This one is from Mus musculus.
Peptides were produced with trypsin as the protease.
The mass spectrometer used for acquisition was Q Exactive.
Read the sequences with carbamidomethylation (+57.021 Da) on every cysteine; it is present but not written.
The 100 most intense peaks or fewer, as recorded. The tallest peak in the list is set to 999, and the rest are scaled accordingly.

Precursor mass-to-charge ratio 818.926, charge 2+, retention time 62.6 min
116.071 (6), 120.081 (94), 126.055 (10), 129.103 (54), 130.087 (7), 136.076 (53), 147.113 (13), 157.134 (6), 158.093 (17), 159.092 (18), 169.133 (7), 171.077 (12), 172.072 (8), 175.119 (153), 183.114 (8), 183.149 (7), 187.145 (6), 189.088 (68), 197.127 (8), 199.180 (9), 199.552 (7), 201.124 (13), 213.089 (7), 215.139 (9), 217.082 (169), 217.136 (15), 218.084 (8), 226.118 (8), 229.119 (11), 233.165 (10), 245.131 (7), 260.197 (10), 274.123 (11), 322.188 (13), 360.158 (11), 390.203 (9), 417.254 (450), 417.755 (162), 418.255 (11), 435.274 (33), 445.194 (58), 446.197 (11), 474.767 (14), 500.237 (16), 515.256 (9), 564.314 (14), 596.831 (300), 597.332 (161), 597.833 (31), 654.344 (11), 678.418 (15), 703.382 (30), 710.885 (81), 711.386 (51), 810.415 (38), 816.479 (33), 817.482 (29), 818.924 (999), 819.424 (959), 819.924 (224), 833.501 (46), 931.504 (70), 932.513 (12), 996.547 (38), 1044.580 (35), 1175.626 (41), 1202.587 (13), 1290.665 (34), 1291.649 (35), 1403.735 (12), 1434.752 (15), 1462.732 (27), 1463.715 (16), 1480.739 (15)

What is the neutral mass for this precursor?
M = (m/z − 1.00728) × 2 = 1635.837 Da.

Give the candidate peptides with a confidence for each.
#1 SELDMLDIREIFR, 99%

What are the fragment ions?
- y1, 175.119
- y2, 322.188
- y3, 435.274
- y4, 564.314
- y6, 833.501
- y6^2, 417.254
- y7^2, 474.767
- y9^2, 596.831
- y10^2, 654.344
- y11^2, 710.885
- b2, 217.082
- b4, 445.194
- b12, 1462.732
- y1-NH3, 158.093
- y6-NH3, 816.479
- y7-NH3, 931.504
- y8-NH3, 1044.580
- y9-NH3, 1175.626
- y10-NH3, 1290.665
- y11-NH3, 1403.735
- a2, 189.088
- precursor-NH3^2, 810.415
- precursor^2, 818.924
- internal LD-CO, 201.124
- internal ML-CO, 217.136
- internal LD, 229.119
- internal ML, 245.131
- internal LDM, 360.158
- internal EIF, 390.203
- immonium F, 120.081
- b2+i, 218.084
- y6^2+i, 417.755
- y6^2+2i, 418.255
- b4+i, 446.197
- y9^2+i, 597.332
- y9^2+2i, 597.833
- y11^2+i, 711.386
- y6-NH3+i, 817.482
- precursor^2+i, 819.424
- precursor^2+2i, 819.924
- y7-NH3+i, 932.513

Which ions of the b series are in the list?
b2, b4 and b12.